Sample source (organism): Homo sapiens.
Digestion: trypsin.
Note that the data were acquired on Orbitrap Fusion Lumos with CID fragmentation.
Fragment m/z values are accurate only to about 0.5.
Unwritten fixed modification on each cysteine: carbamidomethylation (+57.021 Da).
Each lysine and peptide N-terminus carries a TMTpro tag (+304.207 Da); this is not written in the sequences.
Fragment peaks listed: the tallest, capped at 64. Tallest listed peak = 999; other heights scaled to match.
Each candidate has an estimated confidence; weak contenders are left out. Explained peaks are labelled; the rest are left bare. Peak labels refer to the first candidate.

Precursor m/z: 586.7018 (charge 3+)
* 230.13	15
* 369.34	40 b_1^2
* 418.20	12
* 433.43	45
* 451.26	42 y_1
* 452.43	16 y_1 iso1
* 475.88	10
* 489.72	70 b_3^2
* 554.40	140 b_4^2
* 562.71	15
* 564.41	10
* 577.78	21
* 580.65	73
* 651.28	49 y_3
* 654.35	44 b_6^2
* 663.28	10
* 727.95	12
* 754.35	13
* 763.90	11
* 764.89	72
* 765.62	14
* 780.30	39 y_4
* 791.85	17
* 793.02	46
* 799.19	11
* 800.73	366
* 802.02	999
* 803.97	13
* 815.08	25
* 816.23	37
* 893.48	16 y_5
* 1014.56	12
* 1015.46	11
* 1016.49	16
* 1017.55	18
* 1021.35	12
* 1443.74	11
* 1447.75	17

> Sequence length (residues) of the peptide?
Length: 7 residues.

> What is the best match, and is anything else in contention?
KQLEAEK 0.98